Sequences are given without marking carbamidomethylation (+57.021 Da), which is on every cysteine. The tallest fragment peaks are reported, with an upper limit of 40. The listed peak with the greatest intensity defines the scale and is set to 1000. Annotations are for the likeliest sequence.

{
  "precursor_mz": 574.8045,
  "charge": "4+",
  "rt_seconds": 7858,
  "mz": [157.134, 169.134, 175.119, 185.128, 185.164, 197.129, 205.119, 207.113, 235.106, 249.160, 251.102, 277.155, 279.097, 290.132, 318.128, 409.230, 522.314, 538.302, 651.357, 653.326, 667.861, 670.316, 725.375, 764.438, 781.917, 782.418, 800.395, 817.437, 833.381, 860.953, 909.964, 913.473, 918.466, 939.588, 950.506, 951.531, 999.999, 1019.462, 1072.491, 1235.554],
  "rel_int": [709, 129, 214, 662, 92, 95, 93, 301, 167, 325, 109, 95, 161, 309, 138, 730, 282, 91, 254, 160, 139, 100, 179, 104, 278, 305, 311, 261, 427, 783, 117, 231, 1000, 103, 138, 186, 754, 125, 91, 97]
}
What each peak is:
175.119: y1
409.230: y3
205.119: y3^2+
522.314: y4
651.357: y5
764.438: y6
950.506: y8
667.861: y11^2+
725.375: y12^2+
781.917: y13^2+
817.437: y14^2+
860.953: y15^2+
918.466: y16^2+
999.999: y17^2+
185.128: b2
157.134: a2
249.160: internal IY-28
251.102: internal YD-28
277.155: internal IY
279.097: internal YD
782.418: y13^2+ iso1
Likeliest peptide: IAIYDSALDRVEGELELPHR
Probability correct: 99%
Chemical formula: C101H162N28O33 | Calculated monoisotopic mass: 2295.1859 Da | Error: +1.3 ppm | Protein match: ATPase dynein-related AAA domain-containing protein (aq_2011, O67811) | Precursor neutral mass: 2295.189 Da

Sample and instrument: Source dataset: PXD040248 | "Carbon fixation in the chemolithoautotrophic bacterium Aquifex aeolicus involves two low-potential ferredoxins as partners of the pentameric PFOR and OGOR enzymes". Species: Aquifex aeolicus. Experimental condition: strain: VF5; material: cells; medium: SME mineral medium with thiosulfate under H2/CO2; time: late exponential phase; extract: total protein extract (5% SDS), S-Trap digestion. The protease used was trypsin. Spectra from Q Exactive, fragmentation method HCD.